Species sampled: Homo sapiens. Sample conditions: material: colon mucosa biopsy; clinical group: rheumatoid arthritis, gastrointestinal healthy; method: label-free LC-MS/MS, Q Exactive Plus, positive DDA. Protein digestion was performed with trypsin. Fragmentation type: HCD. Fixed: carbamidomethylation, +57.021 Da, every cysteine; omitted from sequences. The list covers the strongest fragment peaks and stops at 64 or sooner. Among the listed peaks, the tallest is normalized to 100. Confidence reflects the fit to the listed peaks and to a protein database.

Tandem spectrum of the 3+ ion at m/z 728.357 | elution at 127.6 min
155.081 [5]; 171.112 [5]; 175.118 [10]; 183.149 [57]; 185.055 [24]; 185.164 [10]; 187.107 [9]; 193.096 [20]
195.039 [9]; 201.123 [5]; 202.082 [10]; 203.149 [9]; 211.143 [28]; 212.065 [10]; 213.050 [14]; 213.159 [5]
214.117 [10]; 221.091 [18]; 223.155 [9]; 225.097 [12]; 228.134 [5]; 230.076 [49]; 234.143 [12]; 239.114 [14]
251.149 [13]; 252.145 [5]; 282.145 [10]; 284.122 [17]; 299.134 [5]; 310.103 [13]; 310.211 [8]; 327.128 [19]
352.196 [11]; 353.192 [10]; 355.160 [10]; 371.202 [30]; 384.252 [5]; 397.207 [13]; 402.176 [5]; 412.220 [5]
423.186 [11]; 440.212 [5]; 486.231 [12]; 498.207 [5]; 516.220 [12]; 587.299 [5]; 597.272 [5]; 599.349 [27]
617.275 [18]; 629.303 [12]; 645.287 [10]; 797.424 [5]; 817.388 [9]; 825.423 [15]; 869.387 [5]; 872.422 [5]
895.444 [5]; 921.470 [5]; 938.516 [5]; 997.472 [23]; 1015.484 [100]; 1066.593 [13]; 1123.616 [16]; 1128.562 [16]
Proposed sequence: DNPLVNYTHLPTTVMDHSK picked at isotope +1
Match confidence: 0.85
Runners-up: DNPLVN[Deamidated]YTHLPTTVMDHSK (prob. 0.05)
Modifications: none | Calculated mass: 2181.0525 Da | Matched intensity: 66% | Neutral mass: 2182.049 Da (M+1 peak) | Order not shown by the fragments: D1-N2, V5-H9, P11-T12, T13-V14, S18-K19
Identified fragments, taking the likeliest candidate:
155.081 [5] [n/a]; 171.112 [5] [n/a]; 175.118 [10] [n/a]; 183.149 [57] [internal PL-CO]; 185.055 [24] [n/a]; 185.164 [10] [internal LV-CO]; 187.107 [9] [n/a]; 193.096 [20] [n/a]
195.039 [9] [n/a]; 201.123 [5] [internal TV]; 202.082 [10] [a2]; 203.149 [9] [n/a]; 211.143 [28] [internal PL]; 212.065 [10] [b2-H2O]; 213.050 [14] [b2-NH3]; 213.159 [5] [internal LV]
214.117 [10] [internal VN]; 221.091 [18] [n/a]; 223.155 [9] [internal HL-CO]; 225.097 [12] [internal HS]; 228.134 [5] [n/a]; 230.076 [49] [b2]; 234.143 [12] [y2]; 239.114 [14] [internal TH]
251.149 [13] [internal HL]; 252.145 [5] [n/a]; 282.145 [10] [n/a]; 284.122 [17] [n/a]; 299.134 [5] [a3]; 310.103 [13] [b3-NH3]; 310.211 [8] [internal PLV]; 327.128 [19] [b3]
352.196 [11] [internal THL]; 353.192 [10] [y3-H2O]; 355.160 [10] [n/a]; 371.202 [30] [y3]; 384.252 [5] [n/a]; 397.207 [13] [n/a]; 402.176 [5] [internal YTH]; 412.220 [5] [a4]
423.186 [11] [b4-NH3]; 440.212 [5] [b4]; 486.231 [12] [y4]; 498.207 [5] [n/a]; 516.220 [12] [internal NYTH]; 587.299 [5] [n/a]; 597.272 [5] [n/a]; 599.349 [27] [n/a]
617.275 [18] [y5]; 629.303 [12] [n/a]; 645.287 [10] [internal PTTVMD]; 797.424 [5] [n/a]; 817.388 [9] [y7]; 825.423 [15] [n/a]; 869.387 [5] [n/a]; 872.422 [5] [n/a]
895.444 [5] [n/a]; 921.470 [5] [n/a]; 938.516 [5] [n/a]; 997.472 [23] [y9-H2O]; 1015.484 [100] [y9]; 1066.593 [13] [n/a]; 1123.616 [16] [n/a]; 1128.562 [16] [y10]